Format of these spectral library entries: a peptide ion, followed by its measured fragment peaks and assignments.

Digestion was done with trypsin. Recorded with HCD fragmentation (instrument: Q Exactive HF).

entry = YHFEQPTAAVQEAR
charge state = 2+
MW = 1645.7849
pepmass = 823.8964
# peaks
101.071	0.061 [immonium Q]
110.071	0.292 [immonium H]
120.080	0.052 [immonium F]
129.102	0.127
136.075	0.094 [immonium Y]
143.117	0.050
147.112	0.038
158.092	0.037 [y1-NH3]
166.060	0.194
167.092	0.030
175.118	0.157 [y1]
228.113	0.100
231.123	0.030
242.149	0.071 [int. AAV]
246.155	0.118 [y2]
257.139	0.069 [int. HF-CO]
273.133	0.227 [a2]
284.101	0.278
285.133	0.098 [int. HF]
301.128	1.000 [b2]
396.165	0.044
405.176	0.042 [int. FEQ]
430.184	0.033 [b3-H2O]
442.170	0.047
448.196	0.276 [b3]
503.255	0.035 [y4]
542.233	0.040 [int. HFEQ]
577.239	0.078 [b4]
594.263	0.047
673.357	0.039 [y6]
705.298	0.046 [b5]
742.367	0.053 [y13 2+]
744.399	0.037 [y7]
806.371	0.030
845.438	0.044 [y8]
942.496	0.581 [y9]
1053.526	0.067 [y10-NH3]
1070.553	0.151 [y10]
1199.597	0.231 [y11]
1346.663	0.396 [y12]
//
Probability: 99%